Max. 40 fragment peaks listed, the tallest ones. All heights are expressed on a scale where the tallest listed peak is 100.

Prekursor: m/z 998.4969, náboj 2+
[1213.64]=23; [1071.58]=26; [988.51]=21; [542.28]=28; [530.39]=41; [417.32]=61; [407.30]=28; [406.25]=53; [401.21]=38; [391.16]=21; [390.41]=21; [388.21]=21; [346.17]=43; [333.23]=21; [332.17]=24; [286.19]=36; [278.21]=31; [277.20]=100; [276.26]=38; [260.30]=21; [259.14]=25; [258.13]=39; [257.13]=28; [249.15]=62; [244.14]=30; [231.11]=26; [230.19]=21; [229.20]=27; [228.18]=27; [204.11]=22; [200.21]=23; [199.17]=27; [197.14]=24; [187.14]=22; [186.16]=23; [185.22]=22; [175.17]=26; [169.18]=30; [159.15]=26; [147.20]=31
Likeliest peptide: FEEFQMLANENILAAQK (0.90)
Monoisotopic mass: 1994.9772 Da
Precursor error: +1.0 ppm
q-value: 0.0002
Protein's organism: Apis mellifera
Order not shown by the fragments: F1-E2, F4-L7, A8-I12, A15-Q16
Interpreted peaks:
147.20: y(1)+
346.17: y(3)+
417.32: y(4)+
530.39: y(5)+
1071.58: y(10)+
277.20: b(2)+
406.25: b(3)+
257.13: y(2)-H2O+
388.21: b(3)-H2O+
249.15: a(2)+

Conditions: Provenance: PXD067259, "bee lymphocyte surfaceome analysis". The analysed material came from Apis mellifera. The study maps the cell surface proteome (surfaceome) of honey bee hemocytes to catalogue proteins that mediate immune cell interactions. Hemocytes were shaved with trypsin to release surface peptides, which were analysed by shotgun proteomics alongside transcriptomics. Conditions of this sample: material: hemocytes; extract: cell-surface tryptic shaving peptides. Peptides were produced with trypsin as the protease. Fragment spectra were generated by HCD and measured on Orbitrap Exploris 240. Fragments were measured at unit resolution, so match them within 0.5 m/z.